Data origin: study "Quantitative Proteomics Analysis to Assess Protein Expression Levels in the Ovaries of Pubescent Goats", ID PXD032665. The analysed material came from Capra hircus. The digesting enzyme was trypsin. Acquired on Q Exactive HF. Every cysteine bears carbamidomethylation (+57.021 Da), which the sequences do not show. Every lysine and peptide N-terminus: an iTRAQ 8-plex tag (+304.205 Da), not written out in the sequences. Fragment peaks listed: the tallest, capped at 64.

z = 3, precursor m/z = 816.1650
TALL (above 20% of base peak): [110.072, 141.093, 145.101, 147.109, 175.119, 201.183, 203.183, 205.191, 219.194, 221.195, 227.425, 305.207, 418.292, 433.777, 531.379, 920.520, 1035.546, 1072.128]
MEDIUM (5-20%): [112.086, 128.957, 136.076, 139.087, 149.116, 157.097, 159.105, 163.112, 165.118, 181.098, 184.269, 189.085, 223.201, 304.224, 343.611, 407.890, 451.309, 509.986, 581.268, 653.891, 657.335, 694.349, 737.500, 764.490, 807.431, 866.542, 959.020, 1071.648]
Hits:
  KEIKDILIQYDR - 99%
Modified residues: only the fixed ones
Chemical formula: C90[13C]21H188N27[15N]3O30
Precursor mass error: +0.3 ppm
Explained intensity: 25%
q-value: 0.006
Source protein: Small ribosomal subunit protein uS9 (RPS16, A0A452FWU9)
Taxon: Capra hircus
Peak assignments:
m/z 112.086: imm(R-NH3)
m/z 136.076: imm(Y)
m/z 175.119: y1
m/z 433.777: b2^2+
m/z 581.268: y4
m/z 694.349: y5
m/z 737.500: b1
m/z 807.431: y6
m/z 866.542: b2
m/z 920.520: y7
m/z 1035.546: y8